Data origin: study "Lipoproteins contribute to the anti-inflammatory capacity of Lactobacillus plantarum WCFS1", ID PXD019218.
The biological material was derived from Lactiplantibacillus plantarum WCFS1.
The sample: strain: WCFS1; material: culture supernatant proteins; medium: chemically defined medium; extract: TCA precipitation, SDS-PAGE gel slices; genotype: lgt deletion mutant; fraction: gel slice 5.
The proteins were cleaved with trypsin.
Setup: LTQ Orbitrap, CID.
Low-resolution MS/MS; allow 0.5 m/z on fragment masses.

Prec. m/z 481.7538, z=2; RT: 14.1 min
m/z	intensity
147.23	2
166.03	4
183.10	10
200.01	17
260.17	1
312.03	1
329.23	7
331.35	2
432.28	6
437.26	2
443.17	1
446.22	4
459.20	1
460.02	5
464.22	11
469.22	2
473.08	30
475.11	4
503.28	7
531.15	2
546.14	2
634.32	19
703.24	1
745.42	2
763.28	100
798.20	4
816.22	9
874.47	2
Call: AQEMATAIK
Est. probability: 99%
PTMs: none
Molecular formula: C40H71N11O14S
Monoisotopic mass: 961.4903 Da
Mass error: +2.9 ppm
From protein: Lipoprotein (lp_1812, F9UPF5)
Protein positions: 280-288
Protein's organism: Lactiplantibacillus plantarum
Measured neutral mass: 961.493 Da
Fragment ions: y1 (147.23), y2 (260.17), y3 (331.35), y4 (432.28), y6 (634.32), y7 (763.28), y8(2+) (446.22), b2 (200.01), b3 (329.23), b4 (460.02), b5 (531.15), b7 (703.24), b8 (816.22), y7-18 (745.42), y8-17 (874.47), y8-18(2+) (437.26), b2-17 (183.10), b3-17 (312.03), b4-17 (443.17), b8-18 (798.20), precursor-18(2+) (473.08)